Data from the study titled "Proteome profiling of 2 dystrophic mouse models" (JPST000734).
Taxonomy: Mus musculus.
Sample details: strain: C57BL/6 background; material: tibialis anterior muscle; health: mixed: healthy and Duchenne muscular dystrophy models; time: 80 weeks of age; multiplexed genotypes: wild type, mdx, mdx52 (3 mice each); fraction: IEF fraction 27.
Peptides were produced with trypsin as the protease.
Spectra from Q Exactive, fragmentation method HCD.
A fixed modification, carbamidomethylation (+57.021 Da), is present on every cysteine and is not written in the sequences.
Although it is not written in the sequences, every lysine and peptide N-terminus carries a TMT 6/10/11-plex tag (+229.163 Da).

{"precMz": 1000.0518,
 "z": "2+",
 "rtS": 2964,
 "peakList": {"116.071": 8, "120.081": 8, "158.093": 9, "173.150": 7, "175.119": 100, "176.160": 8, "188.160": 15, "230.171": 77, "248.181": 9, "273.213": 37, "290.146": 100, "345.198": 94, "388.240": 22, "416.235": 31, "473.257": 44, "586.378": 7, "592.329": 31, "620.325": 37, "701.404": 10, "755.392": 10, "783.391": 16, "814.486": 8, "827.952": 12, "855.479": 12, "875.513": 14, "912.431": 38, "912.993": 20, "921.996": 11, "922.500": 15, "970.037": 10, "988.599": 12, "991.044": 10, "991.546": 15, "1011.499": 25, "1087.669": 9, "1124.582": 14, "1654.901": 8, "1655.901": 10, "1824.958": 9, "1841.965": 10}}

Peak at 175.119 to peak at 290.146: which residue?
The residue mass of aspartate (D) is 115.027, which matches the gap of 115.027.

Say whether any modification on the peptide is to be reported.
No, nothing to report.

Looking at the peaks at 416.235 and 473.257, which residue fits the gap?
For a gap of 57.022, the match is glycine (G), with residue mass 57.021.

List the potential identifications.
DAGFYEVILKDDR
Posterior probability: 99%
Also possible: none

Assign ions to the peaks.
175.119: y1; 290.146: y2; 345.198: b1; 230.171: intact tag; 473.257: b3; 912.431: b6; 620.325: b4; 592.329: a4; 416.235: b2; 1011.499: b7; 388.240: a2; 912.993: b12++; 783.391: b5; 991.546: prec-H2O++ iso1; 1124.582: b8; 875.513: y5; 827.952: y12++; 988.599: y6; 855.479: b11++; 701.404: int. LKDD; 991.044: prec-H2O++; 755.392: a5; 1655.901: y12 iso1; 158.093: y1-NH3; 1087.669: y7; 1654.901: y12; 120.081: immonium F; 586.378: int. LKD

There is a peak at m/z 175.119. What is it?
m/z 175.119 corresponds to y1, i.e. the last residue (R), charge 1+.

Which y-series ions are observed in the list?
y1, y2, y5, y6, y7 and y12.

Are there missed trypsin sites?
Yes; the enzyme missed 1, after K10.